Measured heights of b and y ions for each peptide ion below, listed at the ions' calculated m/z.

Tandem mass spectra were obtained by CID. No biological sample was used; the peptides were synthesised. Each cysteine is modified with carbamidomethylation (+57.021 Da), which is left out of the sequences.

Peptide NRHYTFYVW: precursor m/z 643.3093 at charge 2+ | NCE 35
205.097 (5%) "y(1)"
271.151 (2%) "b(2)"
286.140 (1%) "b(4)²⁺"
304.166 (7%) "y(2)"
336.664 (1%) "b(5)²⁺"
408.210 (1%) "b(3)"
410.198 (6%) "b(6)²⁺"
467.229 (2%) "y(3)"
491.730 (59%) "b(7)²⁺"
508.237 (1%) "y(7)²⁺"
541.264 (100%) "b(8)²⁺"
571.274 (6%) "b(4)"
586.288 (2%) "y(8)²⁺"
614.297 (3%) "y(4)"
672.321 (4%) "b(5)"
715.345 (1%) "y(5)"
819.390 (9%) "b(6)"
878.408 (1%) "y(6)"
982.453 (14%) "b(7)"
1015.467 (2%) "y(7)"
1081.521 (12%) "b(8)"
1171.568 (1%) "y(8)"

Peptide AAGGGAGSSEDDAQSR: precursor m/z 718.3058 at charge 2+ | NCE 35
257.124 (1%) "b(4)"
262.151 (14%) "y(2)"
314.146 (8%) "b(5)"
385.183 (21%) "b(6)"
390.210 (11%) "y(3)"
442.204 (4%) "b(7)"
454.191 (2%) "y(8)²⁺"
461.247 (18%) "y(4)"
526.218 (2%) "y(10)²⁺"
529.237 (5%) "b(8)"
561.737 (3%) "y(11)²⁺"
576.274 (24%) "y(5)"
590.247 (9%) "y(12)²⁺"
616.269 (4%) "b(9)"
618.758 (20%) "y(13)²⁺"
647.269 (71%) "y(14)²⁺"
682.787 (19%) "y(15)²⁺"
691.301 (48%) "y(6)"
745.311 (5%) "b(10)"
820.343 (26%) "y(7)"
860.338 (9%) "b(11)"
907.375 (70%) "y(8)"
975.365 (12%) "b(12)"
994.407 (44%) "y(9)"
1046.402 (3%) "b(13)"
1051.429 (100%) "y(10)"
1122.466 (19%) "y(11)"
1174.461 (7%) "b(14)"
1179.487 (8%) "y(12)"
1236.509 (1%) "y(13)"
1261.493 (2%) "b(15)"
1293.530 (3%) "y(14)"

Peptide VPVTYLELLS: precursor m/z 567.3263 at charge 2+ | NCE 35
197.128 (1%) "b(2)"
219.134 (6%) "y(2)"
296.197 (2%) "b(3)"
332.218 (4%) "y(3)"
397.245 (2%) "b(4)"
461.261 (7%) "y(4)"
560.308 (7%) "b(5)"
574.345 (2%) "y(5)"
673.392 (8%) "b(6)"
737.408 (2%) "y(6)"
802.435 (18%) "b(7)"
838.456 (4%) "y(7)"
915.519 (100%) "b(8)"
937.524 (1%) "y(8)"
1028.603 (46%) "b(9)"
1034.577 (1%) "y(9)"

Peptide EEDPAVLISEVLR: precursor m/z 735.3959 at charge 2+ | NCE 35
259.092 (1%) "b(2)"
288.203 (4%) "y(2)"
374.119 (3%) "b(3)"
387.271 (5%) "y(3)"
415.261 (1%) "y(7)²⁺"
471.172 (1%) "b(4)"
500.314 (1%) "y(9)²⁺"
516.314 (9%) "y(4)"
542.209 (2%) "b(5)"
548.840 (13%) "y(10)²⁺"
603.346 (52%) "y(5)"
606.353 (6%) "y(11)²⁺"
641.278 (33%) "b(6)"
670.875 (1%) "y(12)²⁺"
716.430 (45%) "y(6)"
754.362 (14%) "b(7)"
829.514 (100%) "y(7)"
867.446 (17%) "b(8)"
928.583 (14%) "y(8)"
954.478 (4%) "b(9)"
999.620 (2%) "y(9)"
1083.520 (2%) "b(10)"
1096.672 (20%) "y(10)"
1182.589 (2%) "b(11)"
1211.699 (6%) "y(11)"
1295.673 (4%) "b(12)"
1340.742 (1%) "y(12)"

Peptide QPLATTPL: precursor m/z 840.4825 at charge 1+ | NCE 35
330.202 (7%) "y(3)"
339.203 (2%) "b(3)"
410.240 (5%) "b(4)"
431.250 (2%) "y(4)"
502.287 (3%) "y(5)"
511.287 (11%) "b(5)"
612.335 (100%) "b(6)"
615.371 (3%) "y(6)"
709.388 (31%) "b(7)"
712.424 (2%) "y(7)"

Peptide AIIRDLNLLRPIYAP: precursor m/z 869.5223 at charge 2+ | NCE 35
298.213 (2%) "b(3)"
350.171 (3%) "y(3)"
398.737 (2%) "b(7)²⁺"
454.314 (21%) "b(4)"
455.279 (9%) "b(8)²⁺"
463.255 (4%) "y(4)"
511.821 (3%) "b(9)²⁺"
560.308 (15%) "y(5)"
569.341 (63%) "b(5)"
585.356 (2%) "y(10)²⁺"
589.872 (49%) "b(10)²⁺"
638.398 (4%) "b(11)²⁺"
682.425 (17%) "b(6)"
694.940 (17%) "b(12)²⁺"
716.409 (36%) "y(6)"
720.920 (12%) "y(12)²⁺"
776.472 (39%) "b(13)²⁺"
777.462 (31%) "y(13)²⁺"
796.468 (32%) "b(7)"
811.991 (100%) "b(14)²⁺"
829.493 (36%) "y(7)"
834.004 (11%) "y(14)²⁺"
909.552 (24%) "b(8)"
942.577 (24%) "y(8)"
1022.636 (39%) "b(9)"
1056.620 (24%) "y(9)"
1169.704 (91%) "y(10)"
1178.737 (15%) "b(10)"
1275.790 (1%) "b(11)"
1284.731 (57%) "y(11)"
1440.832 (1%) "y(12)"
1551.937 (1%) "b(13)"
1667.000 (1%) "y(14)"

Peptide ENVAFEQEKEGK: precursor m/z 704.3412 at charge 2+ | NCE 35
204.134 (6%) "y(2)"
244.093 (13%) "b(2)"
333.177 (12%) "y(3)"
343.161 (15%) "b(3)"
414.198 (6%) "b(4)"
424.211 (1%) "y(7)²⁺"
461.272 (27%) "y(4)"
497.746 (20%) "y(8)²⁺"
533.264 (21%) "y(9)²⁺"
538.256 (1%) "b(9)²⁺"
561.267 (8%) "b(5)"
582.798 (49%) "y(10)²⁺"
590.314 (17%) "y(5)"
631.288 (4%) "b(11)²⁺"
639.820 (30%) "y(11)²⁺"
690.309 (3%) "b(6)"
718.373 (22%) "y(6)"
818.368 (3%) "b(7)"
847.416 (81%) "y(7)"
947.411 (13%) "b(8)"
994.484 (100%) "y(8)"
1065.521 (100%) "y(9)"
1075.505 (7%) "b(9)"
1164.589 (12%) "y(10)"
1204.548 (31%) "b(10)"
1261.570 (10%) "b(11)"
1278.632 (1%) "y(11)"

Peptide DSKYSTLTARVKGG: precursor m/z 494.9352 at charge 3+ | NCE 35
166.084 (1%) "b(3)²⁺"
203.066 (2%) "b(2)"
258.666 (1%) "y(5)²⁺"
261.156 (3%) "y(3)"
291.132 (1%) "b(5)²⁺"
294.185 (1%) "y(6)²⁺"
331.161 (3%) "b(3)"
341.656 (1%) "b(6)²⁺"
344.709 (10%) "y(7)²⁺"
360.224 (3%) "y(4)"
398.198 (4%) "b(7)²⁺"
401.251 (13%) "y(8)²⁺"
448.722 (6%) "b(8)²⁺"
451.775 (16%) "y(9)²⁺"
484.240 (15%) "b(9)²⁺"
495.291 (1%) "y(10)²⁺"
516.325 (6%) "y(5)"
562.291 (5%) "b(10)²⁺"
576.822 (100%) "y(11)²⁺"
581.257 (3%) "b(5)"
587.362 (17%) "y(6)"
611.825 (4%) "b(11)²⁺"
640.870 (26%) "y(12)²⁺"
675.872 (9%) "b(12)²⁺"
682.304 (8%) "b(6)"
684.386 (4%) "y(13)²⁺"
688.410 (35%) "y(7)"
704.383 (2%) "b(13)²⁺"
795.388 (2%) "b(7)"
801.494 (7%) "y(8)"
896.436 (1%) "b(8)"
902.542 (2%) "y(9)"
967.473 (1%) "b(9)"
989.574 (1%) "y(10)"
1123.574 (1%) "b(10)"
1152.637 (1%) "y(11)"
1222.643 (1%) "b(11)"

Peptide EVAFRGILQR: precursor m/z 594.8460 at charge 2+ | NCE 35
175.119 (4%) "y(1)"
229.118 (2%) "b(2)"
293.687 (1%) "y(5)²⁺"
300.155 (2%) "b(3)"
303.178 (2%) "y(2)"
371.738 (1%) "y(6)²⁺"
387.219 (1%) "b(7)²⁺"
416.262 (6%) "y(3)"
443.761 (1%) "b(8)²⁺"
445.272 (2%) "y(7)²⁺"
447.224 (1%) "b(4)"
480.791 (5%) "y(8)²⁺"
507.790 (1%) "b(9)²⁺"
529.346 (3%) "y(4)"
530.325 (54%) "y(9)²⁺"
586.367 (100%) "y(5)"
603.325 (3%) "b(5)"
660.346 (1%) "b(6)"
742.468 (1%) "y(6)"
773.430 (5%) "b(7)"
886.515 (7%) "b(8)"
889.537 (1%) "y(7)"
960.574 (1%) "y(8)"
1014.573 (14%) "b(9)"
1059.642 (1%) "y(9)"